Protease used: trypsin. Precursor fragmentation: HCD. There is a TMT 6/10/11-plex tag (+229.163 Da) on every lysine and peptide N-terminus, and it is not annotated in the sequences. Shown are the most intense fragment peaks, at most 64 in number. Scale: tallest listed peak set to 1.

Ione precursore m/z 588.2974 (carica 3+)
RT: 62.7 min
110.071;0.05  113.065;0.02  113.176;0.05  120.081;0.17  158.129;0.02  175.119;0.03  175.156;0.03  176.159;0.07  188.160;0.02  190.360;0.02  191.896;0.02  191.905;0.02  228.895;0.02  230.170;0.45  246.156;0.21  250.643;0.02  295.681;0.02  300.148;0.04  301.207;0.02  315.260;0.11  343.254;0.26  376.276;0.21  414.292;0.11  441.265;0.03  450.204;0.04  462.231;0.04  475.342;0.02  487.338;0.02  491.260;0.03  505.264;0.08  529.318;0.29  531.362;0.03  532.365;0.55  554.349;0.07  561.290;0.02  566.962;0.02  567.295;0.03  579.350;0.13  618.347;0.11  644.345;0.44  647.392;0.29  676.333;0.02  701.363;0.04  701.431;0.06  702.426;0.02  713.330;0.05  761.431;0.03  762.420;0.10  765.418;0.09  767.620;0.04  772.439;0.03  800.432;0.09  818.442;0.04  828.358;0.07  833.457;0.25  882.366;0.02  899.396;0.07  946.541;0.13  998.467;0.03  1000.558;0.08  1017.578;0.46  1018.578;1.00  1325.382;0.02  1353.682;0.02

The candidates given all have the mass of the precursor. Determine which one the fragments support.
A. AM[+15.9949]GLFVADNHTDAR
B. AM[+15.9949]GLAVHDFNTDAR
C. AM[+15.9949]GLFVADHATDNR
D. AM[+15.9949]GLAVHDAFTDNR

(A)
Matched b and y ions per candidate: 13 for A, 6 for B, 10 for C and 4 for D.

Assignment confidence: 99%
Peak labels: 230.17 intact tag, 246.16 y2, 120.08 immonium F, 618.35 b4, 765.42 b5, 505.26 b3, 899.40 y8, 828.36 y7, 554.35 b4-64, 713.33 y6, 110.07 immonium H, 462.23 y4, 300.15 y5^2, 450.20 y8^2, 175.12 y1, 998.47 y9, 441.27 b3-64, 567.30 parent-64^3+i, 882.37 y8-17, 301.21 b1, 566.96 parent-64^3